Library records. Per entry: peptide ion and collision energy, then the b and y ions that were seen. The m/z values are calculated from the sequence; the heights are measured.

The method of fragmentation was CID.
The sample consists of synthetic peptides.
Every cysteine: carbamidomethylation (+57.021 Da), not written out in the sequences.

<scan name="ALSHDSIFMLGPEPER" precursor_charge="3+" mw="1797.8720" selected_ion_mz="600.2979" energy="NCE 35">
<mz_values>627.310 684.331 586.792 558.281 314.158 501.739 342.669 1002.471 401.214 1172.577 399.211 797.415 530.257 538.266 699.840 1115.555 464.731 871.431 724.362 928.456 436.219 812.887 807.883</mz_values>
<intensity_values>100 89 84 62 37 22 20 20 17 15 13 13 10 10 10 10 6 6 5 3 2 2 1</intensity_values>
<ann>"y(5)" "y(6)" "b(11)²⁺" "b(10)²⁺" "y(5)²⁺" "b(9)²⁺" "y(6)²⁺" "b(9)" "y(3)" "b(11)" "y(7)²⁺" "y(7)" "y(4)" "y(9)²⁺" "b(13)²⁺" "b(10)" "y(8)²⁺" "b(8)" "b(7)" "y(8)" "b(8)²⁺" "b(15)²⁺" "y(14)²⁺"</ann>
</scan>

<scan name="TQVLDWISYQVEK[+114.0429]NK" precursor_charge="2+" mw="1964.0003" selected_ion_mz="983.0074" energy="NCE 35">
<mz_values>1109.559 1222.643 856.456 1022.527 859.463 632.336 1408.722 731.405 1523.749 743.372 503.294 557.293 943.488 1333.679 1636.833 329.182 868.454 1234.610 1106.552 1462.721 442.266 818.920 909.955 1704.859 852.933 1735.901 511.767 704.865 762.378 932.484 555.283 611.825 1818.902</mz_values>
<intensity_values>100 38 28 27 24 23 23 20 19 17 15 10 9 9 9 8 8 7 6 5 4 4 4 4 3 3 2 2 2 2 1 1 1</intensity_values>
<ann>"y(8)" "y(9)" "b(7)" "y(7)" "y(6)" "y(4)" "y(10)" "y(5)" "y(11)" "b(6)" "y(3)" "b(5)" "b(8)" "b(11)" "y(12)" "b(3)" "y(13)²⁺" "b(10)" "b(9)" "b(12)" "b(4)" "y(12)²⁺" "b(14)²⁺" "b(13)" "b(13)²⁺" "y(13)" "y(7)²⁺" "y(10)²⁺" "y(11)²⁺" "y(14)²⁺" "y(8)²⁺" "y(9)²⁺" "b(14)"</ann>
</scan>

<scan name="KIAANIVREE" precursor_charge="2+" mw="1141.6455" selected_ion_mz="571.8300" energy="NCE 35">
<mz_values>901.474 1014.558 830.437 532.273 759.400 498.303 433.204 433.782 645.357 507.783 710.456 242.186 313.223 611.388 384.261 866.557 323.182</mz_values>
<intensity_values>100 39 26 25 24 16 14 12 12 8 6 5 5 5 4 3 1</intensity_values>
<ann>"y(8)" "y(9)" "y(7)" "y(4)" "y(6)" "b(5)" "y(3)" "b(8)²⁺" "y(5)" "y(9)²⁺" "b(7)" "b(2)" "b(3)" "b(6)" "b(4)" "b(8)" "y(5)²⁺"</ann>
</scan>

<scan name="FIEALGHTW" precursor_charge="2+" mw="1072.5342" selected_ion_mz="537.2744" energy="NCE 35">
<mz_values>813.389 500.225 869.452 261.160 684.346 461.239 574.324 613.309 205.097 435.229 390.202 306.145 768.404 443.204 463.740 631.345 307.158 407.198 926.473</mz_values>
<intensity_values>100 76 46 37 31 30 30 26 23 15 13 9 9 7 4 3 2 2 2</intensity_values>
<ann>"y(7)" "y(4)" "b(8)" "b(2)" "y(6)" "b(4)" "b(5)" "y(5)" "y(1)" "b(8)²⁺" "b(3)" "y(2)" "b(7)" "y(3)" "y(8)²⁺" "b(6)" "y(5)²⁺" "y(7)²⁺" "y(8)"</ann>
</scan>

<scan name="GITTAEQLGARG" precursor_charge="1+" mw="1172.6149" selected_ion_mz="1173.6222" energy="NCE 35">
<mz_values>601.342 1098.590 1116.601 801.421 902.469 814.430 1003.517 473.283 701.346 942.489 871.452 573.288 730.384 444.245 360.199</mz_values>
<intensity_values>100 97 47 29 26 18 12 10 10 8 6 5 5 4 3</intensity_values>
<ann>"y(6)" "b(11)" "y(11)" "y(8)" "y(9)" "b(8)" "y(10)" "y(5)" "b(7)" "b(10)" "b(9)" "b(6)" "y(7)" "b(5)" "y(4)"</ann>
</scan>

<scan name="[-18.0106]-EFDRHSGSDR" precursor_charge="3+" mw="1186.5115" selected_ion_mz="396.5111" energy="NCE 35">
<mz_values>465.213 521.231 507.207 434.199 377.178 334.151 175.119 530.236 407.699 667.295 329.649 261.119 259.108 290.146 406.178 449.694 374.135 145.577 538.747 658.290</mz_values>
<intensity_values>100 93 90 77 72 61 56 49 28 28 25 20 11 10 8 8 7 5 5 3</intensity_values>
<ann>"y(8)²⁺" "y(5)" "b(9)²⁺" "y(4)" "y(3)" "b(5)²⁺" "y(1)" "b(4)" "y(7)²⁺" "b(5)" "y(6)²⁺" "y(5)²⁺" "b(2)" "y(2)" "b(7)²⁺" "b(8)²⁺" "b(3)" "y(2)²⁺" "y(9)²⁺" "y(6)"</ann>
</scan>

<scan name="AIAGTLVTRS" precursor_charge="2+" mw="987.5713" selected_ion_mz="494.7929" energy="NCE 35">
<mz_values>442.272 462.267 804.457 459.274 363.199 414.235 575.351 527.319 733.420 185.128 402.732 626.387 676.399 262.151 727.435 256.166 313.187 367.214 883.536</mz_values>
<intensity_values>100 34 31 21 14 13 13 12 12 9 9 9 8 5 5 4 3 2 2</intensity_values>
<ann>"b(9)²⁺" "y(4)" "y(8)" "y(9)²⁺" "y(3)" "b(5)" "y(5)" "b(6)" "y(7)" "b(2)" "y(8)²⁺" "b(7)" "y(6)" "y(2)" "b(8)" "b(3)" "b(4)" "y(7)²⁺" "b(9)"</ann>
</scan>

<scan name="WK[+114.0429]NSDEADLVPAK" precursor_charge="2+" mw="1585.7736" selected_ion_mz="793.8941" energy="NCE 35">
<mz_values>1272.585 315.203 1158.564 429.224 527.355 1044.521 745.326 1060.433 414.271 543.267 1173.517 713.419 842.462 957.489 642.382 630.299 700.854 720.841 874.369 945.406 522.764 579.786 587.262 1400.702 1440.675 530.720 636.796 685.323 357.213 421.735 479.248</mz_values>
<intensity_values>100 88 85 18 17 17 15 14 12 12 12 11 10 7 6 5 5 5 4 4 3 3 3 3 3 2 2 2 1 1 1</intensity_values>
<ann>"b(10)" "y(3)" "y(11)" "b(2)" "y(5)" "y(10)" "b(5)" "b(8)" "y(4)" "b(3)" "b(9)" "y(7)" "y(8)" "y(9)" "y(6)" "b(4)" "y(12)²⁺" "b(12)²⁺" "b(6)" "b(7)" "y(10)²⁺" "y(11)²⁺" "b(9)²⁺" "y(12)" "b(12)" "b(8)²⁺" "b(10)²⁺" "b(11)²⁺" "y(7)²⁺" "y(8)²⁺" "y(9)²⁺"</ann>
</scan>

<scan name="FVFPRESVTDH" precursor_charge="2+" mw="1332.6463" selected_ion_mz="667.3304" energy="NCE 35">
<mz_values>544.262 1178.584 940.448 471.220 962.509 1087.517 1063.557 247.144 558.252 372.151 593.796 271.104 776.409 647.366 863.441 394.213 491.265 589.796 687.294 843.396 422.201 532.282</mz_values>
<intensity_values>100 84 41 28 27 26 21 12 12 11 10 8 7 5 5 3 2 2 2 2 1 1</intensity_values>
<ann>"y(9)²⁺" "b(10)" "y(8)" "y(4)" "b(8)" "y(9)" "b(9)" "b(2)" "y(5)" "y(3)" "y(10)²⁺" "y(2)" "b(6)" "b(5)" "b(7)" "b(3)" "b(4)" "b(10)²⁺" "y(6)" "y(7)" "y(7)²⁺" "b(9)²⁺"</ann>
</scan>

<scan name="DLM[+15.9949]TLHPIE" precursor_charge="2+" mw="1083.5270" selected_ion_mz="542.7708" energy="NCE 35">
<mz_values>709.388 495.256 856.423 358.197 428.715 727.344 477.201 937.481 590.285 376.154 229.118 469.244 608.340 485.257 412.702 261.145 824.397</mz_values>
<intensity_values>100 83 78 68 60 60 56 30 29 25 24 22 21 11 8 3 2</intensity_values>
<ann>"y(6)" "y(4)" "y(7)" "y(3)" "y(7)²⁺" "b(6)" "b(4)" "b(8)" "b(5)" "b(3)" "b(2)" "b(8)²⁺" "y(5)" "y(8)²⁺" "b(7)²⁺" "y(2)" "b(7)"</ann>
</scan>